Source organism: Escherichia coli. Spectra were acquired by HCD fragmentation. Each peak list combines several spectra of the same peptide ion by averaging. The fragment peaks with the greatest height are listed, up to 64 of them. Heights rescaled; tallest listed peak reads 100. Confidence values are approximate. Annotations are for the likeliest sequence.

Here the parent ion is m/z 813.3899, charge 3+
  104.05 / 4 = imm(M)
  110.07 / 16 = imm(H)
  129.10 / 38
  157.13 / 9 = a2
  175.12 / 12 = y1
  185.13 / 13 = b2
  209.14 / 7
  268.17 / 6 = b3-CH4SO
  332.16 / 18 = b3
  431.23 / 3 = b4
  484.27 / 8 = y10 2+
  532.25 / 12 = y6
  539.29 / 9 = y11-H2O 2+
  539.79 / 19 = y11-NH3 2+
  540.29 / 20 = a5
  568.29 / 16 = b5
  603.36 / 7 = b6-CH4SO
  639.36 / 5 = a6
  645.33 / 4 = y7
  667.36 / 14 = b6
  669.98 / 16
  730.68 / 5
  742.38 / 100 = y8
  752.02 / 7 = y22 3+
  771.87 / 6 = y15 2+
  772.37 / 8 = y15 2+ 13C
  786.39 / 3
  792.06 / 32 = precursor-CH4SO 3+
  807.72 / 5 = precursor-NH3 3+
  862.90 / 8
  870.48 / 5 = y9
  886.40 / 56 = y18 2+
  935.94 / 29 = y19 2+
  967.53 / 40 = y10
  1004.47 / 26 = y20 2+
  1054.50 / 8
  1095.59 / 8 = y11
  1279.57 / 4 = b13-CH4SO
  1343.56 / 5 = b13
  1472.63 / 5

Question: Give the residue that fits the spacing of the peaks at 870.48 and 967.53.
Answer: Spacing 97.05 -> proline (P), residue mass 97.05.

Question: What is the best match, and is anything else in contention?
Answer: ALM(+15.99)VHVGGDNMSDQPKPLGGGGER (confidence 99%)